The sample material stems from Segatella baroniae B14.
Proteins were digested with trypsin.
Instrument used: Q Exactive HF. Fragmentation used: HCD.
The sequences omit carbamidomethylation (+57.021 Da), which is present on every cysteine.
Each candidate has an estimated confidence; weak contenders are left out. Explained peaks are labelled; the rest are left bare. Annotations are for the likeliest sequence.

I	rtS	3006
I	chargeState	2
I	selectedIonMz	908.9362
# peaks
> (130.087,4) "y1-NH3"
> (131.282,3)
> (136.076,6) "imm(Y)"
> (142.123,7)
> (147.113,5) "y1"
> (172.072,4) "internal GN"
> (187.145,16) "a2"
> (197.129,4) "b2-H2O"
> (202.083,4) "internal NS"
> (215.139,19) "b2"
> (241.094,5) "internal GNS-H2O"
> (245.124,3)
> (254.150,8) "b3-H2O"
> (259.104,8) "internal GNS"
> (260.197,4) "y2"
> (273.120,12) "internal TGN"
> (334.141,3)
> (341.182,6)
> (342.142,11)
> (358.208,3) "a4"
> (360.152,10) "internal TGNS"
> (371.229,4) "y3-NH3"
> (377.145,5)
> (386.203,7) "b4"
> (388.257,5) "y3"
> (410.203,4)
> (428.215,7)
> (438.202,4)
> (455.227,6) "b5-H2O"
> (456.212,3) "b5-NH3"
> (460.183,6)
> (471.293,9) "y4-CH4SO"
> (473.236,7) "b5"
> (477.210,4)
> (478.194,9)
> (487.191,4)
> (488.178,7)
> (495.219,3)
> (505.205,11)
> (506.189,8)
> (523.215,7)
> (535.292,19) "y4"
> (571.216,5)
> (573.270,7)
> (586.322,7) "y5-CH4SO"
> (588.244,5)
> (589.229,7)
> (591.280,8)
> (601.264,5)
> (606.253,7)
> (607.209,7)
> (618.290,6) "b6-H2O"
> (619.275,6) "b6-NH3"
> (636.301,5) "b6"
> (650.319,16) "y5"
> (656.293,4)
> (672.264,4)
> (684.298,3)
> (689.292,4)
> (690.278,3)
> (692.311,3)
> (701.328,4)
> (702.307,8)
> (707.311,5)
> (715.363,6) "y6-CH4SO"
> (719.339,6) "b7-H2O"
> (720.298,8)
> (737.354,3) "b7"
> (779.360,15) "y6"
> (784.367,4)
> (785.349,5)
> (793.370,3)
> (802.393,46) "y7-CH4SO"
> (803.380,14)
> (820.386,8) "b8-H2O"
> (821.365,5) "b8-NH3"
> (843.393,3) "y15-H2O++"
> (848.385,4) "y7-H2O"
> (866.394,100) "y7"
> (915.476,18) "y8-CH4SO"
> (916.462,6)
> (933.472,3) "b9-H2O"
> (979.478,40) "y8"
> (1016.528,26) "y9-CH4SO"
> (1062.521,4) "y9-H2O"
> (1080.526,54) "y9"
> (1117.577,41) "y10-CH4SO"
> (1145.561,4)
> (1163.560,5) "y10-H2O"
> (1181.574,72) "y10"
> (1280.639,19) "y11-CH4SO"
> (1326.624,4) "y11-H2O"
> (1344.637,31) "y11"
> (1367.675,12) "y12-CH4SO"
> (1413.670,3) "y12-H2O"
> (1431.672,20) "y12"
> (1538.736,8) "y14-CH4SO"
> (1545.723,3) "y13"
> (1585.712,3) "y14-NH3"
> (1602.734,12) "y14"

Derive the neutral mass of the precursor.
1815.858 Da. Working: subtract the proton mass 1.00728 from the m/z, then multiply by 2.

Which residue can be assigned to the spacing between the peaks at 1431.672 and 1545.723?
With a residue mass of 114.043, asparagine (N) matches the gap of 114.051.

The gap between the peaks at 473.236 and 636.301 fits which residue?
The difference is 163.065, which corresponds to tyrosine (Y), residue mass 163.063.

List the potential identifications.
ITGNSYTTISEDM[Oxidation]QIK (0.99)

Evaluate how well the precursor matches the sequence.
Theoretical m/z = 908.9353, thus error = +1.0 ppm.

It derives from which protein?
Putative lipoprotein (PBR_1848, D8DUU5), residues 58 to 73.